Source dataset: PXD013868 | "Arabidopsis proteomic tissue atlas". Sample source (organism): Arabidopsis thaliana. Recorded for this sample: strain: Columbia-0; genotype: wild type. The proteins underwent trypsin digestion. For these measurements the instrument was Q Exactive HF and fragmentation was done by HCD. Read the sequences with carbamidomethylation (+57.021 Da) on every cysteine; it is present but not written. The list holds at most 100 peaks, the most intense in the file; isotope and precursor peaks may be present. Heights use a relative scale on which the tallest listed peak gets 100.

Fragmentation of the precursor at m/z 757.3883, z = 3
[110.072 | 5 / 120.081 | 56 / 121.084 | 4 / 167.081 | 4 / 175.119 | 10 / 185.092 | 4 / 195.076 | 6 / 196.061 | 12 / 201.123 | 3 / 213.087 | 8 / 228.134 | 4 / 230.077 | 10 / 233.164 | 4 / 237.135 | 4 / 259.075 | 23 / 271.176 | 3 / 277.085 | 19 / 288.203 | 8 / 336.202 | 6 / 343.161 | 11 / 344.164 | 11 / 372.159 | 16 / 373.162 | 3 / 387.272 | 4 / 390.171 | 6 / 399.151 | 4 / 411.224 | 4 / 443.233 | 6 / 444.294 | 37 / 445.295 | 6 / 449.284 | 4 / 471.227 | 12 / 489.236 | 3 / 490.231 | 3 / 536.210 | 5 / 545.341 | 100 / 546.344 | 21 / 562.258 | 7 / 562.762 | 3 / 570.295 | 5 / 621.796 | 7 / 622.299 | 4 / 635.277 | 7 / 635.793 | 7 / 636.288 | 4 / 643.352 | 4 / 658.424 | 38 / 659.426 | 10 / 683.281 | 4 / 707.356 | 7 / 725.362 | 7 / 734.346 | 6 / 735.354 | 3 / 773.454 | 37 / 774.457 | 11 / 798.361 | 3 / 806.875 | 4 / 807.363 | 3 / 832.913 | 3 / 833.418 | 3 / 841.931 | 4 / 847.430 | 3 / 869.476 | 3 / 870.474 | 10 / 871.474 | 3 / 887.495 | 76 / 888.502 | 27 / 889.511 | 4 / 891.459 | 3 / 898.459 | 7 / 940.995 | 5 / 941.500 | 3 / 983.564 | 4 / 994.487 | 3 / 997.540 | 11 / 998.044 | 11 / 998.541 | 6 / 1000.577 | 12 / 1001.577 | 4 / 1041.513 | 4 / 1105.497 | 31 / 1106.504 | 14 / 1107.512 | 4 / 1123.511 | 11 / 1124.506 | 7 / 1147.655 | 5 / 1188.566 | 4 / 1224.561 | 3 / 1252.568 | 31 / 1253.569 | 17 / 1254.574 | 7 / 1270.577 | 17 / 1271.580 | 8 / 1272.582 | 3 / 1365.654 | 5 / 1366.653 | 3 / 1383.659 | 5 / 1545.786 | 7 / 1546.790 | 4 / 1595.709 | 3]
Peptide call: EM[+15.9949]IVVHPDADFLNDITGVLR
Chance of being right: 99%
Modifications: oxidation on M2
Explained intensity: 87%
Cleavages seen: 15 of 19
Neutral mass: 2269.143 Da
Order taken from the database: E1-M2, P7-D10
Fragment assignments:
  545.341 y5+
  887.495 y8+
  120.081 immonium F
  658.424 y6+
  444.294 y4+
  773.454 y7+
  1105.497 b10-H2O+
  1252.568 b11-H2O+
  888.502 y8+ 13C
  259.075 b2-H2O+
  546.344 y5+ 13C
  277.085 b2+
  1270.577 b11+
  1253.569 b11-H2O+ 13C
  372.159 b3-H2O+
  1106.504 b10-H2O+ 13C
  1000.577 y9+
  471.227 b4-H2O+
  774.457 y7+ 13C
  997.540 y18++
  998.044 y18++ 13C
  343.161 internal-LND
  1123.511 b10+
  659.426 y6+ 13C
  230.077 internal-ND
  870.474 y8-NH3+
  175.119 y1+
  213.087 b2-CH4SO+
  288.203 y2+
  1271.580 b11+ 13C
  707.356 b6-H2O+
  1545.786 y14+
  635.793 b11++
  725.362 b6+
  1254.574 b11-H2O+ 13C2
  562.258 b10++
  1124.506 b10+ 13C
  390.171 b3+
  445.295 y4+ 13C
  336.202 internal-VVH
  998.541 y18++ 13C2
  1383.659 b12+
  110.072 immonium H
  1365.654 b12-H2O+
  1147.655 y10+
  940.995 y17++
  570.295 b5-H2O+
  228.134 internal-LN
  121.084 immonium F 13C
  1546.790 y14+ 13C
  841.931 y15++
  1001.577 y9+ 13C
  399.151 internal-PDAD
  237.135 internal-VH
  387.272 y3+
  983.564 y9-NH3+
  449.284 internal-IVVH
  889.511 y8+ 13C2
  1107.512 b10-H2O+ 13C2
  806.875 b14++
  490.231 internal-DFLN
  489.236 b4+
  1366.653 b12-H2O+ 13C
  1595.709 b14-NH3+
  869.476 y8-H2O+
  941.500 y17++ 13C
  1272.582 b11+ 13C2
  871.474 y8-NH3+ 13C
  373.162 b3-H2O+ 13C
  562.762 b10++ 13C
  891.459 y16++
  271.176 y2-NH3+
  798.361 b14-NH3++